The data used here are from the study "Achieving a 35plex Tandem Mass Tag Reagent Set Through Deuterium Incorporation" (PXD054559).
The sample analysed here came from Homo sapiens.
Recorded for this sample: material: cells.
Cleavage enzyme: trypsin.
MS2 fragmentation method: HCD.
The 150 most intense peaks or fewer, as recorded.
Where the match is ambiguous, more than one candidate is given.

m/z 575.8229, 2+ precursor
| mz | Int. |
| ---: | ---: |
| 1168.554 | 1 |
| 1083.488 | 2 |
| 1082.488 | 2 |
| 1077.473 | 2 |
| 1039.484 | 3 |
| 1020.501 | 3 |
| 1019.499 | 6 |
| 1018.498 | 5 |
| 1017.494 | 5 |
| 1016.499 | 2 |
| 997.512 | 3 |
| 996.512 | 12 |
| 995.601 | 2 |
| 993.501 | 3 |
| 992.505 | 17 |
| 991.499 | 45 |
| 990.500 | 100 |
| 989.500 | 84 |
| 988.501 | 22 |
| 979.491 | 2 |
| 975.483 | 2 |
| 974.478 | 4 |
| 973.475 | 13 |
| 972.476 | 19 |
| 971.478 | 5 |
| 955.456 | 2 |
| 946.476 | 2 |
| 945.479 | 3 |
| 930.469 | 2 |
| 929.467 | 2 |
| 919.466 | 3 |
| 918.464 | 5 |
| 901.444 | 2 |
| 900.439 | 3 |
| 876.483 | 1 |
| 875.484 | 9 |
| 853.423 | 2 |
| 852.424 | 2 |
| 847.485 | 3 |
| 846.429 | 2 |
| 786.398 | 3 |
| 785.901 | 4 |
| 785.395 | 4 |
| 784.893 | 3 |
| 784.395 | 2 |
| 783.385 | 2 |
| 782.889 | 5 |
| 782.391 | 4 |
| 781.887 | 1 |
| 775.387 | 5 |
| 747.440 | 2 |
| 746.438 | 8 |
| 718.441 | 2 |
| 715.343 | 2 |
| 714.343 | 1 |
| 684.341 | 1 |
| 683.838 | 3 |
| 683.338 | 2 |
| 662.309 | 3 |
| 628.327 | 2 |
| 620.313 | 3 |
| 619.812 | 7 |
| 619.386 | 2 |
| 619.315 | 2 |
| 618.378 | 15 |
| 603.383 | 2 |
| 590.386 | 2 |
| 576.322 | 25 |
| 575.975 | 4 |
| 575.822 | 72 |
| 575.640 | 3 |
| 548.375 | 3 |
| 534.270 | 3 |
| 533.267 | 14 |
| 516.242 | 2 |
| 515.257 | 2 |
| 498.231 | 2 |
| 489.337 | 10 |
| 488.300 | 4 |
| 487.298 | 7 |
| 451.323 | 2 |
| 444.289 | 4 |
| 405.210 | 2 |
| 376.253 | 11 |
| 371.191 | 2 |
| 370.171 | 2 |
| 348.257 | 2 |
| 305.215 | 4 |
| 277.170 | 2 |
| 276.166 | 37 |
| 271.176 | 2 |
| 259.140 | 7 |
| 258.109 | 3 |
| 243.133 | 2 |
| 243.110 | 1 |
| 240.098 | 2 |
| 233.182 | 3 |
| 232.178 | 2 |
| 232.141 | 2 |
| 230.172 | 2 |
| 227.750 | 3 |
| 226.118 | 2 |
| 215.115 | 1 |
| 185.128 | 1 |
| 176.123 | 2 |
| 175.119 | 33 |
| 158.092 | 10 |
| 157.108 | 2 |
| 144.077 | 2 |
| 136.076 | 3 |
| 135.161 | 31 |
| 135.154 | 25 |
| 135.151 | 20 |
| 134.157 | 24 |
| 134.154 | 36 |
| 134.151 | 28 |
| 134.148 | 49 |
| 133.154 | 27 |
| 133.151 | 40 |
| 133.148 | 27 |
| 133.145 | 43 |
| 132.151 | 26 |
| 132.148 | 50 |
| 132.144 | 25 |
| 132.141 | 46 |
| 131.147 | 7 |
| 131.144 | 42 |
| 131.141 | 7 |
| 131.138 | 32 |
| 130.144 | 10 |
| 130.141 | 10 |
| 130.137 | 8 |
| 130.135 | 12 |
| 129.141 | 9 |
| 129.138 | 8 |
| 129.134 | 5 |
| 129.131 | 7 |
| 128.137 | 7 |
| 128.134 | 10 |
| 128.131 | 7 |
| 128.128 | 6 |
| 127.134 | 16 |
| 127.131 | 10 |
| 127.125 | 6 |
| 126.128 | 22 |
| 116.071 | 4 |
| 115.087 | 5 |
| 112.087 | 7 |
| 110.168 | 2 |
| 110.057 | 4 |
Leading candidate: (tmtpro)-ALEQETR, probability 99%
Modifications: a TMTpro tag on the N-terminus | Molecular formula: C42[13C]7H84N12[15N]2O17 | Mass error: -0.2 ppm | Bonds covered: 6 of 6 | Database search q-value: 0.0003 | Protein: Periplakin (PPL, O60437) | Species: Homo sapiens | Neutral mass: 1149.631 Da | Residues whose order the peaks leave open: none
Peaks accounted for: 112.09 -> imm(R-NH3), 126.13 -> reporter ion, 127.13 -> reporter ion, 127.13 -> reporter ion, 127.13 -> reporter ion, 128.13 -> reporter ion, 128.13 -> reporter ion, 128.13 -> reporter ion, 128.14 -> reporter ion, 129.13 -> reporter ion, 129.13 -> reporter ion, 129.14 -> reporter ion, 129.14 -> reporter ion, 130.14 -> reporter ion, 130.14 -> reporter ion, 130.14 -> reporter ion, 130.14 -> reporter ion, 131.14 -> reporter ion, 131.14 -> reporter ion, 131.14 -> reporter ion, 131.15 -> reporter ion, 132.14 -> reporter ion, 132.14 -> reporter ion, 132.15 -> reporter ion, 132.15 -> reporter ion, 133.15 -> reporter ion, 133.15 -> reporter ion, 133.15 -> reporter ion, 133.15 -> reporter ion, 134.15 -> reporter ion, 134.15 -> reporter ion, 134.15 -> reporter ion, 134.16 -> reporter ion, 135.15 -> reporter ion, 135.15 -> reporter ion, 135.16 -> reporter ion, 157.11 -> y1-H2O, 158.09 -> y1-NH3, 175.12 -> y1, 176.12 -> y1 isotope, 259.14 -> y2-NH3, 276.17 -> y2, 277.17 -> y2 isotope, 305.22 -> whole tag, 348.26 -> a1, 371.19 -> LEQ internal, 376.25 -> b1, 405.21 -> y3, 489.34 -> b2, 515.26 -> y4-H2O, 516.24 -> y4-NH3, 533.27 -> y4, 534.27 -> y4 isotope, 575.82 -> parent^2+, 576.32 -> parent^2+ isotope, 590.39 -> a3, 618.38 -> b3, 619.39 -> b3 isotope, 662.31 -> y5, 718.44 -> a4, 746.44 -> b4, 747.44 -> b4 isotope, 775.39 -> y6, 847.49 -> a5, 875.48 -> b5, 876.48 -> b5 isotope